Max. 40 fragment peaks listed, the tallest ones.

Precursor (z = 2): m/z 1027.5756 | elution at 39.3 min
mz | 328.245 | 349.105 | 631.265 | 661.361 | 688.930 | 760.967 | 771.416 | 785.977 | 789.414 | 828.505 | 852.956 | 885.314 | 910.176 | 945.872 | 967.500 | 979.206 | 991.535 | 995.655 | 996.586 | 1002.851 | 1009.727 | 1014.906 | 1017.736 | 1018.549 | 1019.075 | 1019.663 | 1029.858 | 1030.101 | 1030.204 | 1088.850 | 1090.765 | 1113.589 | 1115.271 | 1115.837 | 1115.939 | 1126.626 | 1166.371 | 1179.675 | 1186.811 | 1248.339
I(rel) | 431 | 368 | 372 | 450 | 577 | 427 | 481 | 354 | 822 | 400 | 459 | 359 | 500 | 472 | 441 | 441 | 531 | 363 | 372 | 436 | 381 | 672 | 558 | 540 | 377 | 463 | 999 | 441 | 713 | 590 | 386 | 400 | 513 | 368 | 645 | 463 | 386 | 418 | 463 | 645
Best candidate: TVLAEFQPLVEEPKNLVK, probability 45%; or DLIRAETEAQRRQALRQ, probability 15%
The fragments do not clearly separate these candidates.
Neutral mass: 2053.137 Da
Ions assigned for the leading candidate:
mz,ion
789.414,b7
771.416,b7-H2O
661.361,b6
1019.075,p-NH3²⁺

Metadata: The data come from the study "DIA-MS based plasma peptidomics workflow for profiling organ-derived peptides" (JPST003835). organism=Mus musculus. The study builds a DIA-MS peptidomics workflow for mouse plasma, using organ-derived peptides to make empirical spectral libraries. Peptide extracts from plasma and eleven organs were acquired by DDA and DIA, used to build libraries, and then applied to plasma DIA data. Sample details: material: kidney; extract: endogenous peptide extract. Note that the peptides were measured with no protease digestion. The instrument used was timsTOF HT.